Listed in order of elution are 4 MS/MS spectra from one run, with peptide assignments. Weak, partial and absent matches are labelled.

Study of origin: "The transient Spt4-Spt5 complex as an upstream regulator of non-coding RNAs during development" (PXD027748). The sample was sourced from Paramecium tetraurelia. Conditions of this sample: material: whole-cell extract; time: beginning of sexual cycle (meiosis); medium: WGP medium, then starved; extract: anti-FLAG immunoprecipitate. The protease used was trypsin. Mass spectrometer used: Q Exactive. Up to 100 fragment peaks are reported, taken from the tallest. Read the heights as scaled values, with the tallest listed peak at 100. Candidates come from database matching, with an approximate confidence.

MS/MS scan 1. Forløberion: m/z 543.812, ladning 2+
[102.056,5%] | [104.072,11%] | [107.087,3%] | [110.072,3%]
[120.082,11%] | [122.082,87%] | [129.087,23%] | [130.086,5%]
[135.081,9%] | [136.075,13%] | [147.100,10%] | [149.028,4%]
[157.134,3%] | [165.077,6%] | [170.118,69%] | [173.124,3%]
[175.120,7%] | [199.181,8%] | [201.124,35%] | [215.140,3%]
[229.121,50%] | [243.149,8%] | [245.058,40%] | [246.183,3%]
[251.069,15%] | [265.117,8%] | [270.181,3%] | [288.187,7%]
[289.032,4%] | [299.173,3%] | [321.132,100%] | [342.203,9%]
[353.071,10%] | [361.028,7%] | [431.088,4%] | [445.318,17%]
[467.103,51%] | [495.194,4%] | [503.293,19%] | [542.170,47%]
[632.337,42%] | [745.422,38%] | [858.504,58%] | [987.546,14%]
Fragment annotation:
175.120,y1
503.293,y4
632.337,y5
745.422,y6
858.504,y7
987.546,y8
229.121,b2
342.203,b3
243.149,y4-18^2+
201.124,a2
102.056,immonium E
Peptide: VELLESQLR [0.95]
Modified residues: none; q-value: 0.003; Residues whose order the peaks leave open: S6-L8

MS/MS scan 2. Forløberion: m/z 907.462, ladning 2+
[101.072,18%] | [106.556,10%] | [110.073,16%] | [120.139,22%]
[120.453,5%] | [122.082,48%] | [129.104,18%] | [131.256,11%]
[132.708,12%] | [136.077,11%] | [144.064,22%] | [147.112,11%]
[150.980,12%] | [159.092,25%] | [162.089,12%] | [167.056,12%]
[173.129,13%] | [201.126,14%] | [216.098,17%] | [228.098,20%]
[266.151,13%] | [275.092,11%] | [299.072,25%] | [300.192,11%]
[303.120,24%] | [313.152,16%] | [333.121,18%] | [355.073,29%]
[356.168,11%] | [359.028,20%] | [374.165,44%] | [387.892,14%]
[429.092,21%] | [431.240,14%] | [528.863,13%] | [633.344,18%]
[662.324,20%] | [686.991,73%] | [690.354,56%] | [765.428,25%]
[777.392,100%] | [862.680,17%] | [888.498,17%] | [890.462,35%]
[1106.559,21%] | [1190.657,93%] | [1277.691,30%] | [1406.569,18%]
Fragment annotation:
147.112,y1
765.428,y7
1190.657,y11
1277.691,y12
374.165,b4
129.104,y1-18
101.072,immonium Q
136.077,immonium Y
Peptide: SGQTYSPSQIGAFVLMK [0.80]

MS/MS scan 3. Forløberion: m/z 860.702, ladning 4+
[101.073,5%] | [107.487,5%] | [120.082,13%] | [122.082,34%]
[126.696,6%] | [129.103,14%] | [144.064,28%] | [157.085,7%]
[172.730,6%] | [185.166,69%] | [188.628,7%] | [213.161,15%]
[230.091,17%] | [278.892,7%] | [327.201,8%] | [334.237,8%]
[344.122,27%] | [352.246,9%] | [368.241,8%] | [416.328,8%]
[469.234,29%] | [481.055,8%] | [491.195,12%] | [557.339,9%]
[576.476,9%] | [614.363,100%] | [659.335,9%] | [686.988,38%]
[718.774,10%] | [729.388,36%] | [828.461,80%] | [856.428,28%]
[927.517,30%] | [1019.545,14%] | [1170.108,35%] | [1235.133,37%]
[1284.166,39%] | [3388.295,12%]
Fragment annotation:
557.339,y6
614.363,y7
729.388,y8
828.461,y9
927.517,y10
1019.545,y21^2+
1170.108,y24^2+
1284.166,y26^2+
213.161,b2
327.201,b3
129.103,y1-18
856.428,b8-17
185.166,a2
120.082,immonium F
Peptide: VINDNFGIVEGLMTTVHASTATQLVVDGPAKGGK [0.90]
Modified residues: none; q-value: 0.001; Residues whose order the peaks leave open: V1-I2, D4-I8, V9-E10, G11-M13, T14-L24, P29-K34

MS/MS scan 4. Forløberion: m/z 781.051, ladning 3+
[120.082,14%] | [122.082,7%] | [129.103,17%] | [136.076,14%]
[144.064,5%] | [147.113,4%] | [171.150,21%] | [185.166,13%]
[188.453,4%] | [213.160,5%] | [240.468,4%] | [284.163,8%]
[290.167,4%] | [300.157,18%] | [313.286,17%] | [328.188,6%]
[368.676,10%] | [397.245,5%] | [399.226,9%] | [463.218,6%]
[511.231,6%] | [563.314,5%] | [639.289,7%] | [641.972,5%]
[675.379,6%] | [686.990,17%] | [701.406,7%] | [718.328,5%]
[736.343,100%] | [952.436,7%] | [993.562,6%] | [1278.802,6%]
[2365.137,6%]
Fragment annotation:
147.113,y1
511.231,y5
639.289,y7
736.343,y8
368.676,y8^2+
952.436,y10
213.160,b2
328.188,b3
399.226,b4
675.379,b6
129.103,y1-18
185.166,a2
284.163,int. PSV
300.157,int. LDA
397.245,int. PSVL
463.218,int. DALY
120.082,immonium F
136.076,immonium Y
Peptide: VLDALYPSVLGGTCCIPGAFGCGK [0.90]
Modified residues: none; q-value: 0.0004; Residues whose order the peaks leave open: V1-L2, L5-Y6, P7-C14, C15-I16, G18-A19, F20-G23